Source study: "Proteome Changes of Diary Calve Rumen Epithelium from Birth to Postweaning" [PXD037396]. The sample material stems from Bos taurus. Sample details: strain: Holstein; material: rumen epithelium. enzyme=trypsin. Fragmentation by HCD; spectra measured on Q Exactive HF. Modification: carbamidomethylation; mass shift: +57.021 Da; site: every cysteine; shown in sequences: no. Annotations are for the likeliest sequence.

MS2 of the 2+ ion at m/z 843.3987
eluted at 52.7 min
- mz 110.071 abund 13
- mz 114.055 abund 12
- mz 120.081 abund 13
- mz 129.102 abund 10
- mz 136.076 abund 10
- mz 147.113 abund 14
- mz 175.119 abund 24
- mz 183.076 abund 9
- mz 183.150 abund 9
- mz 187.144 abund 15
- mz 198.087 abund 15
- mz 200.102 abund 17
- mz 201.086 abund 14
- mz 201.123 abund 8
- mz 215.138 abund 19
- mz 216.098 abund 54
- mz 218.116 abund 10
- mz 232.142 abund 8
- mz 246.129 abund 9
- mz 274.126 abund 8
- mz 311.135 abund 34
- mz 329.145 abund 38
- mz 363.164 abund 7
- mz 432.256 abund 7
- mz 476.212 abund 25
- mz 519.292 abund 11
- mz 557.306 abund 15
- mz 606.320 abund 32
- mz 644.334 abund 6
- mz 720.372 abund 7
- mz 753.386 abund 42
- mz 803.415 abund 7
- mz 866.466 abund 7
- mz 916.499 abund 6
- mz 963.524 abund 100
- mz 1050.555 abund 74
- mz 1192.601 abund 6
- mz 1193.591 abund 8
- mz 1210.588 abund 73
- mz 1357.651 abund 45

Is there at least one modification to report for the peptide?
Yes. Mods: acetylation on the N-terminus.

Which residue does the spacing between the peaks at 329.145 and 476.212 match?
That is a gap of 147.067, so it matches phenylalanine (F) (residue mass 147.068).

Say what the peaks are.
175.12 [y1 +R], 432.26 [y4 +GSI], 519.29 [y5 +S], 606.32 [y6 +S], 753.39 [y7 +F], 866.47 [y8 +I], 963.52 [y9 +P], 1050.56 [y10 +S], 1210.59 [y11 +C], 1357.65 [y12 +F], 114.06 [b1 +(+42.01)-A], 201.09 [b2 +S], 329.15 [b3 +Q], 476.21 [b4 +F], 183.08 [b2-18], 311.14 [b3-18], 198.09 [internal SQ-18], 201.12 [internal SI], 216.10 [internal SQ], 363.16 [internal SQF], 120.08 [immonium F]

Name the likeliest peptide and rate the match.
(+42.01)-ASQFCSPIFSSGSIR
Assignment confidence: near certain, 99%